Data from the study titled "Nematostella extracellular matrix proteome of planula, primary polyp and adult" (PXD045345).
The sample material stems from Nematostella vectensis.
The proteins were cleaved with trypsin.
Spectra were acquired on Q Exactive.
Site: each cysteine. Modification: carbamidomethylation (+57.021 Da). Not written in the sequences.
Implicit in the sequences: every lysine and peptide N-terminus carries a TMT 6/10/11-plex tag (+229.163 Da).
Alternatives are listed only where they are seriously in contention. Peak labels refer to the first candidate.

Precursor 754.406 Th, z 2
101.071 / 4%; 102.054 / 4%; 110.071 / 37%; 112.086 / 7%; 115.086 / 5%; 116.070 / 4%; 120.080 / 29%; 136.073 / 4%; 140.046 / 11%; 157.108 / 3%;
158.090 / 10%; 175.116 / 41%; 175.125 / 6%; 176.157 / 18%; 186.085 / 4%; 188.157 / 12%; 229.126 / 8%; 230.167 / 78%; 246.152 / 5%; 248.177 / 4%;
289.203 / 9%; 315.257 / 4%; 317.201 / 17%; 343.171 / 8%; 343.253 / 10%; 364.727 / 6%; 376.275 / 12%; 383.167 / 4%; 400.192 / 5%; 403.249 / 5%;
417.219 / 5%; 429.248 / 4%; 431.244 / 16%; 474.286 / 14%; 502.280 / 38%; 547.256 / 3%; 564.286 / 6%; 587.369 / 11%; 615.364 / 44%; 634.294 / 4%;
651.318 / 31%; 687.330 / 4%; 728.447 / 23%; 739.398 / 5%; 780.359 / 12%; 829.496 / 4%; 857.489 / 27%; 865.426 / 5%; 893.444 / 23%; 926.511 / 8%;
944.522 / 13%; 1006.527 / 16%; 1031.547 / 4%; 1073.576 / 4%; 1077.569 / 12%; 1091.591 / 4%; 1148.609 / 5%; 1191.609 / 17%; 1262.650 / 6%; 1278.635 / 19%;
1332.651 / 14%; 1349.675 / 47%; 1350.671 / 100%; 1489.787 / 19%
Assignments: y1 +R (175.116), y2 +A (246.152), y4 +GN (417.219), y5 +F (564.286), y6 +S (651.318), y7 +E (780.359), y8 +L (893.444), y9 +I (1006.527), y10 +A (1077.569), y11 +N (1191.609), b1 +S (317.201), b2 +N (431.244), b3 +A (502.280), b4 +I (615.364), b5 +L (728.447), b6 +E (857.489), b7 +S (944.522), b8 +F (1091.591), b9 +G (1148.609), b10 +N (1262.650), y1-H2O (157.108), y1-NH3 (158.090), y2-NH3 (229.126), y3-NH3 (343.171), y4-NH3 (400.192), y5-NH3 (547.256), y6-NH3 (634.294), b7-H2O (926.511), b8-H2O (1073.576), a1 (289.203), a2 (403.249), a3 (474.286), a4 (587.369), a6 (829.496), NA internal (186.085), imm. E (102.054), imm. R-NH3 (112.086), imm. F (120.080), intact tag (230.167)
Likeliest peptide: SNAILESFGNAR (99%)
Elemental formula: C62[13C]4H107N18[15N]O21
Matched intensity: 61%
Bond coverage: 11 of 11
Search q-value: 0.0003
Protein match: Uncharacterized protein (NEMVEDRAFT_v1g91061, A7RRW9)
Protein positions: 141-152
Residues the ladder does not order: none